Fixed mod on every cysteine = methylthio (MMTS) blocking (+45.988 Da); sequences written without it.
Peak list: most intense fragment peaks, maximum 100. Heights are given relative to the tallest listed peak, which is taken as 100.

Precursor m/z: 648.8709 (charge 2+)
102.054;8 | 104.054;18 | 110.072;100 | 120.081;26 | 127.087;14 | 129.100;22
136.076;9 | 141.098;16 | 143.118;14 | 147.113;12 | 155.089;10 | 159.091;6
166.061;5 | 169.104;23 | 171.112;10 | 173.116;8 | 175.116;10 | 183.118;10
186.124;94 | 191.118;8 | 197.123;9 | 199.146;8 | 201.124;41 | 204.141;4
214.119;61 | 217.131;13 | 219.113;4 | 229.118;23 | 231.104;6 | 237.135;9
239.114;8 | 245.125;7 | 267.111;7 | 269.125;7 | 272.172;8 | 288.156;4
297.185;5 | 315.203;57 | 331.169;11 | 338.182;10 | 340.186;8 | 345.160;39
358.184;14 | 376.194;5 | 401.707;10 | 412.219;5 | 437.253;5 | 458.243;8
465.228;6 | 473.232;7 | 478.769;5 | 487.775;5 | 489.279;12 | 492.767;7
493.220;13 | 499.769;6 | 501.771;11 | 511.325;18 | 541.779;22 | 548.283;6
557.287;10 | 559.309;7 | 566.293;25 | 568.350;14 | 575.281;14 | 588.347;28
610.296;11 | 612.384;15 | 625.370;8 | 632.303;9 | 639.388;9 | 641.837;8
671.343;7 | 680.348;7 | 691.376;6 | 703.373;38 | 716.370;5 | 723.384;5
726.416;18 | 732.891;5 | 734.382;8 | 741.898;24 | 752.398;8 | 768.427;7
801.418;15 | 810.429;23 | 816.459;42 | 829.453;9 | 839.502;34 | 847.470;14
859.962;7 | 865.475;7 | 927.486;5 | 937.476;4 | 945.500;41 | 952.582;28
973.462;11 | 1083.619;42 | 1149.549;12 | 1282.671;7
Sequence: NVMILTNPVPAK
Conf.: 0.99
Mods: none; Formula: C58H101N15O16S; Protein match: Testin (TES, Q90YH9); Position in protein: 90-101; Residues the ladder does not order: N1-V2, P8-V9, P10-A11
Assignments: 147.11 (y1 +K), 315.20 (y3 +PA), 511.33 (y5 +PV), 625.37 (y6 +N), 726.42 (y7 +T), 839.50 (y8 +L), 952.58 (y9 +I), 1083.62 (y10 +M), 214.12 (b2 +NV), 345.16 (b3 +M), 458.24 (b4 +I), 201.12 (y2-17), 186.12 (a2), 412.22 (internal TNPV), 104.05 (Imm-M)

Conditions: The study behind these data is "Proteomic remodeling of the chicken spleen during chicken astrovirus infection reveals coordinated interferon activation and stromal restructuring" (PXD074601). organism=Gallus gallus. The sample: strain: specific-pathogen-free White Leghorn; material: spleen; time: 4 days post-infection. Proteins were cut into peptides with trypsin. Instrument used: Q Exactive.